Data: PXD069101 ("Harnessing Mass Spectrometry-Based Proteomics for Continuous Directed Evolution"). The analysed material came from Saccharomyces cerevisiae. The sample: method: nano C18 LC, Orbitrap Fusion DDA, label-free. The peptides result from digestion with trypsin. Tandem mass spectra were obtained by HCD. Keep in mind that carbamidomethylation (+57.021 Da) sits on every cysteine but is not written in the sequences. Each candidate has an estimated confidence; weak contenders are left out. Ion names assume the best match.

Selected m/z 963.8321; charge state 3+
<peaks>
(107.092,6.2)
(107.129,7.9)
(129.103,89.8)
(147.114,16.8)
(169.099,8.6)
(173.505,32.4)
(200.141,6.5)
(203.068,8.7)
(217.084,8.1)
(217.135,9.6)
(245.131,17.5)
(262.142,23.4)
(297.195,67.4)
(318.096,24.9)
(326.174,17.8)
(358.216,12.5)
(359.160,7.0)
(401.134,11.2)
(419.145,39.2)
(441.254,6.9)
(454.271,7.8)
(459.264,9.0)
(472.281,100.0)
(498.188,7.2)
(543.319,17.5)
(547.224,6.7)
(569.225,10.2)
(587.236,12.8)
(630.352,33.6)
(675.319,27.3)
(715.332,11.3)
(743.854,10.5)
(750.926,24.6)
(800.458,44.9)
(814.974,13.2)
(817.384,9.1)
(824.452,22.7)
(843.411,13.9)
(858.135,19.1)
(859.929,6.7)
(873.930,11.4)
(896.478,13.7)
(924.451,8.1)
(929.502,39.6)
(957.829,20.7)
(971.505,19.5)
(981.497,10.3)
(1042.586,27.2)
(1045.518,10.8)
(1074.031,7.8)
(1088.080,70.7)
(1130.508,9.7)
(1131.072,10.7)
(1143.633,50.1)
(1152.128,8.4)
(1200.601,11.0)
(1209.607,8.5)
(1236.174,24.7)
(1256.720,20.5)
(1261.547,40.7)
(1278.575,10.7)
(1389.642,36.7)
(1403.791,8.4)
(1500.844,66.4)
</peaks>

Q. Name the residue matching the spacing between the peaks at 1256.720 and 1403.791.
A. Delta = 147.071; match: phenylalanine (F) (residue mass 147.068).

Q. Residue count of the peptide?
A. 28 residues long.

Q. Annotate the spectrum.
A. 147.114 -> y1 +K | 262.142 -> y2 +D | 472.281 -> y4 +PL | 543.319 -> y5 +A | 630.352 -> y6 +S | 800.458 -> y8 +GI | 929.502 -> y9 +E | 1042.586 -> y10 +L | 1143.633 -> y11 +T | 1256.720 -> y12 +L | 1403.791 -> y13 +F | 1500.844 -> y14 +P | 750.926 -> y14²⁺ | 814.974 -> y15²⁺ +K | 1088.080 -> y21²⁺ | 1152.128 -> y22²⁺ +K | 1236.174 -> y24²⁺ +PA | 858.135 -> y25³⁺ +T | 896.478 -> y26³⁺ +D | 203.068 -> b2 +SD | 318.096 -> b3 +D | 419.145 -> b4 +T | 587.236 -> b6 +PA | 715.332 -> b7 +K | 1130.508 -> b12 | 1261.547 -> b13 +M | 1389.642 -> b14 +K | 743.854 -> b15²⁺ +P | 817.384 -> b16²⁺ +F | 873.930 -> b17²⁺ +L | 924.451 -> b18²⁺ +T | 1045.518 -> b20²⁺ +LE | 1074.031 -> b21²⁺ +G | 1209.607 -> b24²⁺ +ISA | 129.103 -> y1-H2O | 454.271 -> y4-H2O | 401.134 -> b4-H2O | 498.188 -> b5-H2O | 569.225 -> b6-H2O | 1200.601 -> b24-H2O²⁺ | 957.829 -> p-H2O³⁺ | 169.099 -> PA internal | 200.141 -> AK internal | 217.084 -> DT internal | 217.135 -> PF-CO internal | 245.131 -> PF internal | 297.195 -> PAK internal | 326.174 -> PLD internal | 358.216 -> PFL internal | 359.160 -> PSSS internal | 459.264 -> PFLT internal | 547.224 -> PSSSGM internal

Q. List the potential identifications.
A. SDDTPAKPSSSGMKPFLTLEGISAPLDK [99%]